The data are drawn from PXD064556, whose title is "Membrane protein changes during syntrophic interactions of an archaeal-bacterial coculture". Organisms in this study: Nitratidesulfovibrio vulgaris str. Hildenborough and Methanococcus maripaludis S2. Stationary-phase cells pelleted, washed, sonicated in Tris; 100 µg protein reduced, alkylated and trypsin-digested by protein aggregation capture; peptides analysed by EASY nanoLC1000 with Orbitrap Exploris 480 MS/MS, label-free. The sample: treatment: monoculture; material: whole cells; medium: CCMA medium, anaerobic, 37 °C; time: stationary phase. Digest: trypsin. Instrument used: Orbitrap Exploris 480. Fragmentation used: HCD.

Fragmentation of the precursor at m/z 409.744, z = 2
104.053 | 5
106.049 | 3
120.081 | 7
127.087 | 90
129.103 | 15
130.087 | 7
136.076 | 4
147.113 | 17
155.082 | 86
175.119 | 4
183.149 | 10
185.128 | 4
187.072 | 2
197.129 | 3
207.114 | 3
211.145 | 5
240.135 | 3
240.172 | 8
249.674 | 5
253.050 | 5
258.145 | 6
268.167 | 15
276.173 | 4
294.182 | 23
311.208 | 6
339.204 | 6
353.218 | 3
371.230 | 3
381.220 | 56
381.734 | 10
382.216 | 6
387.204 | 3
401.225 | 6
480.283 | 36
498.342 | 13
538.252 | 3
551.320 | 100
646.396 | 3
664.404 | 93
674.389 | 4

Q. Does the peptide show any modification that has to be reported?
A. No reportable modification.

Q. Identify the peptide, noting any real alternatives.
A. GPLAVSFK
P(correct): 0.99
Alternative assignments: none found

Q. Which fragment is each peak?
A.
mz,ion
120.081,Imm-F
127.087,a2
129.103,y1-H2O
130.087,y1-NH3
147.113,y1
155.082,b2
183.149,PL-CO internal
185.128,LA internal
211.145,PL internal
240.135,AVS-H2O internal
240.172,a3
258.145,AVS internal
268.167,b3
276.173,y2-H2O
294.182,y2
311.208,a4
339.204,b4
371.230,LAVS internal
401.225,prec-NH3²⁺
480.283,y4
551.320,y5
646.396,y6-H2O
664.404,y6

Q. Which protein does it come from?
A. Homoserine dehydrogenase (hom, Q6LWK7, Methanococcus maripaludis), residues 125 to 132.

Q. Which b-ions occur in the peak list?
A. b2, b3 and b4.

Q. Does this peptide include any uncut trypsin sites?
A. It has none.